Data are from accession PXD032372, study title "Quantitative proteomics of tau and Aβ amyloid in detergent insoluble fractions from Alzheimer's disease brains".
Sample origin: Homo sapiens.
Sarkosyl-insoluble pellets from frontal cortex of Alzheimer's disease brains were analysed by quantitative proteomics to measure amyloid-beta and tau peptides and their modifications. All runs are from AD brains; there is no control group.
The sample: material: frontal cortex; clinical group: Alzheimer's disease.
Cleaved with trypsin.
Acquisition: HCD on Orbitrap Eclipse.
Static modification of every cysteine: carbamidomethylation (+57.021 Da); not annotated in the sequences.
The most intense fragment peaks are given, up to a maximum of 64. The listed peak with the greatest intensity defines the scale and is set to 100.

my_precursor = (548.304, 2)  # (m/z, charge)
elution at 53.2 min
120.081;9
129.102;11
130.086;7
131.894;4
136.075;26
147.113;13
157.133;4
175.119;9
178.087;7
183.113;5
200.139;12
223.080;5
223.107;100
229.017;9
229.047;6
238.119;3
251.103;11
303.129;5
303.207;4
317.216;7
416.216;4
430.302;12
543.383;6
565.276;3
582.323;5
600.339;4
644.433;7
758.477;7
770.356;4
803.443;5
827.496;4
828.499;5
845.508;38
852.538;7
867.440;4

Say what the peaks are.
147.113 y1 +K; 317.216 y3 +AV; 430.302 y4 +L; 543.383 y5 +I; 644.433 y6 +T; 758.477 y7 +N; 845.508 y8 +S; 251.103 b2 +SY; 129.102 y1-H2O; 130.086 y1-NH3; 827.496 y8-H2O; 223.107 a2; 303.129 int SNT; 416.216 int SNTI; 136.075 imm(Y)

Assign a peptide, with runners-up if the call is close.
SYSNTILAVK
P(correct): 0.99

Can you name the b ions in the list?
b2.

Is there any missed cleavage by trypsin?
None were missed.

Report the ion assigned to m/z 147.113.
The peak at m/z 147.113 is y1: the last residue (K), charge 1+.